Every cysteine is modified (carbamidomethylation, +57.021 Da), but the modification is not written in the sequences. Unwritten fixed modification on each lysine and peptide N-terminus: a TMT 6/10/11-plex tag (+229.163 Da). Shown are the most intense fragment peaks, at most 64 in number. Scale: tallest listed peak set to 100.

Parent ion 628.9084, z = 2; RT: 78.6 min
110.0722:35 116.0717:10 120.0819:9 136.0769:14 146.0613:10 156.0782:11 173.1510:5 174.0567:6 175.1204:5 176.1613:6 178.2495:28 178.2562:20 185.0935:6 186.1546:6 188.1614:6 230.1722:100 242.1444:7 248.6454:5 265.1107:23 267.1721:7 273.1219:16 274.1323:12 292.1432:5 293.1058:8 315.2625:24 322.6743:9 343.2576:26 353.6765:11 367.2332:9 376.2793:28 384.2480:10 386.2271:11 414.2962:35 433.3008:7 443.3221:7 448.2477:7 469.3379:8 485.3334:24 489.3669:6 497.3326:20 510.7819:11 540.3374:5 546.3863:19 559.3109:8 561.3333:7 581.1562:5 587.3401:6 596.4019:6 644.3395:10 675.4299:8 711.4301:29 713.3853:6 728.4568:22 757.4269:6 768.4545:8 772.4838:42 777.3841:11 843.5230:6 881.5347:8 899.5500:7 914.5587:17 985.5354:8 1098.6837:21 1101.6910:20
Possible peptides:
#1 IAAPEGIK - low
#2 LAAPEGIK - low
Observed mass: 1255.802 Da
Labelled peaks under the best match: whole tag = 230.1722, a1 = 315.2625, b1 = 343.2576, y1 = 376.2793, b2 = 414.2962, b3 = 485.3334, y2 = 489.3669, y3 = 546.3863, y4 = 675.4299, b5 = 711.4301, b6 = 768.4545, y5 = 772.4838, y6 = 843.5230, b7 = 881.5347, y7 = 914.5587

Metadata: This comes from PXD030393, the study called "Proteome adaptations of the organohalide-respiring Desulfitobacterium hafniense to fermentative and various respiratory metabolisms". Sample origin: Desulfitobacterium hafniense DCB-2. The digesting enzyme was trypsin. Spectra were recorded on Orbitrap Fusion Lumos using HCD fragmentation.